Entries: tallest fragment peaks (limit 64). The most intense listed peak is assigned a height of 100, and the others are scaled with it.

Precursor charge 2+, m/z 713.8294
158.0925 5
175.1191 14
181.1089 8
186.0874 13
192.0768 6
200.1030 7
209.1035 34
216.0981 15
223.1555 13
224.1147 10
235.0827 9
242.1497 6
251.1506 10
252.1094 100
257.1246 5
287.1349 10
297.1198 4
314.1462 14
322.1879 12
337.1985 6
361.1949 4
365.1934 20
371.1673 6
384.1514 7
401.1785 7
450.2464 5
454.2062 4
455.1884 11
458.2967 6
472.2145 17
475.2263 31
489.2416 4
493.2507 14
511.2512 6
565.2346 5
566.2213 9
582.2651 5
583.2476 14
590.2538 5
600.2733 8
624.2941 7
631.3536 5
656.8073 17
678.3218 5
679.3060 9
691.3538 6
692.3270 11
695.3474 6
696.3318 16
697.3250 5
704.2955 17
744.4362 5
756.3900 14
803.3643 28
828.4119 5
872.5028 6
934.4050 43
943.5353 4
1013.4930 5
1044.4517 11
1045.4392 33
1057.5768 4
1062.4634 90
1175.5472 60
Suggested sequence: [Carbamyl]-AHIQMVNDNGER [90%]
Mods: carbamylation on the N-terminus
Formula: C56H91N21O21S
Source protein: 12S seed storage protein CRB (CRB, P15456)
Protein's organism: Arabidopsis thaliana
Measured neutral mass: 1425.644 Da
What each peak is:
ion	m/z
y1-NH3	158.09
y1	175.12
internal-HI-CO	223.16
a2	224.11
internal-IQ	242.15
internal-HI	251.15
b2	252.11
y2-NH3	287.13
a3	337.20
b3	365.19
y4	475.23
b4	493.25
y5	590.25
b5	624.29
y11(2+)	656.81
y6	704.30
y7	803.36
y8	934.41
y9-H2O	1044.45
y9-NH3	1045.44
y9	1062.46
y10	1175.55

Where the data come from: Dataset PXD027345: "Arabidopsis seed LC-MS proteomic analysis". Material from Arabidopsis thaliana was analysed. Proteins were cut into peptides with trypsin. How were the spectra acquired? On Q Exactive HF, using HCD.